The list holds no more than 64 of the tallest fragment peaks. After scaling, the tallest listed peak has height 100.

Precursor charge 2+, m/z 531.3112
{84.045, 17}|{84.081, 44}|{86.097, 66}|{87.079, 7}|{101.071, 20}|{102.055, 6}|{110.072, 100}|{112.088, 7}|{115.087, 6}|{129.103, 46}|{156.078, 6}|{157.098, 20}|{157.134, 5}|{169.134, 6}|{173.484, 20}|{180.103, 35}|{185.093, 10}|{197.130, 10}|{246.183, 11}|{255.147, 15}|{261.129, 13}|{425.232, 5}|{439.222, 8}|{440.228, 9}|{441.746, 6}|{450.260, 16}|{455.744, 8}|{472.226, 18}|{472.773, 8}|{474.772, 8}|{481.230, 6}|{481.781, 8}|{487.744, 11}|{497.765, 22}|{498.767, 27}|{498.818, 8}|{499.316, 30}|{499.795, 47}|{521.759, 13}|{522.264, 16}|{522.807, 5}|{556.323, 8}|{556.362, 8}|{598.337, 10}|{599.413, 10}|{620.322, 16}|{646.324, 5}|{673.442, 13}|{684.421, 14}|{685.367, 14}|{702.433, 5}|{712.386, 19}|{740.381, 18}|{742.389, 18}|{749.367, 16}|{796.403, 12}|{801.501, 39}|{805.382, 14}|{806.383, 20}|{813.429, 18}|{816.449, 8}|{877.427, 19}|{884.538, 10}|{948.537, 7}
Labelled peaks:
* 246.18 = y(2)
* 673.44 = y(6)
* 801.50 = y(7)
* 948.54 = y(8)
* 474.77 = y(8) 2+
* 261.13 = b(2)
* 816.45 = b(7)
* 472.77 = b(8) 2+
* 884.54 = y(8)-CH4SO
* 197.13 = b(2)-CH4SO
* 499.32 = precursor-CH4SO 2+
* 84.05 = Imm-Q-NH3
* 84.08 = Imm-K-NH3
* 86.10 = Imm-L/I
* 101.07 = Imm-Q
* 112.09 = Imm-R-NH3
Proposed peptides:
- IM[+15.9949]QGRITKV [near certain, 99%]
PTMs: oxidation on M2
Calculated monoisotopic mass: 1060.6063 Da
Mass error: +1.5 ppm
Intensity explained: 29%
Cleavages seen: 5 of 8
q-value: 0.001
Source protein: Structural maintenance of chromosomes protein 2 (SMC2, O95347)
Protein positions: 145-153
Species: Homo sapiens
Order not fixed by the main ion series: G4-T7

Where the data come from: The analysed material came from Homo sapiens. Sample details: run type: fraction series; strain: SK-N-MC expressing HLA-A*02:01; material: cells; health: Ewing sarcoma; treatment: interferon gamma; dose: 100 IU/mL; time: 24 h; extract: HLA class I peptides (bb7.2 immunoprecipitation); fraction: 4. Enzyme field: none; sample not digested. Recorded with HCD fragmentation (instrument: Orbitrap Fusion).